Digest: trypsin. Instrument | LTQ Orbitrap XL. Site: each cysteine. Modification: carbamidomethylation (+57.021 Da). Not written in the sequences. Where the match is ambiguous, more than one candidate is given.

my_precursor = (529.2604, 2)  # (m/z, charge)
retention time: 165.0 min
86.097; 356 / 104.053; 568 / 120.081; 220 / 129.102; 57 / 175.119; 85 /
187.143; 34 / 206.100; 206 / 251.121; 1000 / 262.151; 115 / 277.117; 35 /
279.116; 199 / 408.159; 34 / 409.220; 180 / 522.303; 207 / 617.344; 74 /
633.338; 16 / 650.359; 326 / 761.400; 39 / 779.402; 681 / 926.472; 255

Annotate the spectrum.
175.119 y1 +R
262.151 y2 +S
409.220 y3 +F
522.303 y4 +L
650.359 y5 +Q
779.402 y6 +E
926.472 y7 +F
279.116 b2 +MF
408.159 b3 +E
633.338 y5-NH3
761.400 y6-H2O
251.121 a2
277.117 internal-FE
86.097 imm L/I
104.053 imm M
120.081 imm F

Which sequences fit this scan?
  MFEQLFSR: 99%

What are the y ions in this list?
y1, y2, y3, y4, y5, y6 and y7.